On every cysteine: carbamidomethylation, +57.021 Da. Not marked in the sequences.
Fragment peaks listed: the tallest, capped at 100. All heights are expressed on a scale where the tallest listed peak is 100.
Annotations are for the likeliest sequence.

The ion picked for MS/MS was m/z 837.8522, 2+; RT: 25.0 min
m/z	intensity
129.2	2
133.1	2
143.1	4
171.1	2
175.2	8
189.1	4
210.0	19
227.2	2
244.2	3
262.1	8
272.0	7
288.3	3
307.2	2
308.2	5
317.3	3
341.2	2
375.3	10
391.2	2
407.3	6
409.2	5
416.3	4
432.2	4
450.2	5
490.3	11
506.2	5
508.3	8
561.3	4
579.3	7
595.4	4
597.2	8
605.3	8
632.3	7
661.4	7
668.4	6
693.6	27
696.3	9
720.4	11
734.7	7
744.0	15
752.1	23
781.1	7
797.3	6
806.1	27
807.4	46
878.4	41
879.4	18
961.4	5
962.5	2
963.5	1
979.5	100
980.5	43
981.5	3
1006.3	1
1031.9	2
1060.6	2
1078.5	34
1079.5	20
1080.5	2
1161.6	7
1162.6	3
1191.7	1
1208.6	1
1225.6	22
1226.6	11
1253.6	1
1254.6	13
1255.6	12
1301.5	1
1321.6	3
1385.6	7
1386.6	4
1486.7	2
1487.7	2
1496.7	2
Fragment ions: 171.1 -> b2-H2O, 175.2 -> y1, 189.1 -> b2, 262.1 -> a3, 272.0 -> b3-H2O, 288.3 -> y2, 375.3 -> y3, 432.2 -> b4-H2O, 450.2 -> b4, 490.3 -> y4, 579.3 -> b5-H2O, 597.2 -> b5, 605.3 -> y5, 668.4 -> a6, 693.6 -> y12++, 696.3 -> b6, 720.4 -> y6, 744.0 -> y13++, 797.3 -> b7, 807.4 -> y7, 878.4 -> y8, 879.4 -> y8 iso1, 961.4 -> y9-H2O, 979.5 -> y9, 980.5 -> y9 iso1, 1060.6 -> y10-H2O, 1078.5 -> y10, 1079.5 -> y10 iso1, 1208.6 -> y11-NH3, 1225.6 -> y11, 1226.6 -> y11 iso1, 1385.6 -> y12, 1386.6 -> y12 iso1
Candidate sequences:
* TSTCM[Oxidation]VTASDDDSIR | 99%
Chemical formula: C63H107N19O30S2 | Bonds covered: 13 of 14 | Neutral mass: 1673.690 Da | Residues whose order the peaks leave open: T1-S2

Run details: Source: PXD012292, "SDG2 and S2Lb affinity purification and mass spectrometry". The sample originates from Arabidopsis thaliana. Digestion enzyme: trypsin. The mass spectrometer was Orbitrap Fusion. Low-resolution MS/MS; allow 0.5 m/z on fragment masses.